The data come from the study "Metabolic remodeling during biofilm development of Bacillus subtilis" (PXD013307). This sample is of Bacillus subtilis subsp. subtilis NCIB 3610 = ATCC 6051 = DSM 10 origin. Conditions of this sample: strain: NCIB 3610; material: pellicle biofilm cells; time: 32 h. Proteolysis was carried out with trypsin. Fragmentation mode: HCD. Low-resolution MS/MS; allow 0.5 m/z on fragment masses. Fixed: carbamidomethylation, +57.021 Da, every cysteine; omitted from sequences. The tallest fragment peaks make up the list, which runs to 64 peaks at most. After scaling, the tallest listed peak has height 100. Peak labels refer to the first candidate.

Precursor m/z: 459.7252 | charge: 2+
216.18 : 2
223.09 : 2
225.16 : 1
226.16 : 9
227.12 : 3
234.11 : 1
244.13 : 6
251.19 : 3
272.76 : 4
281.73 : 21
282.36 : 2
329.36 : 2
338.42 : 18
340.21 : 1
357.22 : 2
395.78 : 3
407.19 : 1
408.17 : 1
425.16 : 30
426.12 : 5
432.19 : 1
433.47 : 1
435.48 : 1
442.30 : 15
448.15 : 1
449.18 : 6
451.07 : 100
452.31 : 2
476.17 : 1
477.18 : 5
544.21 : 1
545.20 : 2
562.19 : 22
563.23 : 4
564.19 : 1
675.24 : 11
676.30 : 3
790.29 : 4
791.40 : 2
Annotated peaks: {"425.16": "y3", "562.19": "y4", "281.73": "y4^2+", "675.24": "y5", "790.29": "y6", "395.78": "y6^2+", "244.13": "b2", "357.22": "b3", "272.76": "y4-H2O^2+", "226.16": "b2-H2O", "477.18": "b4-NH3", "338.42": "y5^2+ or y2", "451.07": "p-H2O^2+", "426.12": "y3 M+1", "676.30": "y5 M+1", "791.40": "y6 M+1"}
Proposed peptide: QDIHSYR
Match confidence: firm
Other contenders: none in contention
Chemical formula: C39H59N13O13
Monoisotopic mass: 917.4355 Da
Precursor mass error: +0.3 ppm
Share of listed intensity explained: 81%
Cleavages seen: 4 of 6
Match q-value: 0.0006
Taxon: Bacillus subtilis
Observed mass: 917.436 Da
Stretches of unproven order: S5-R7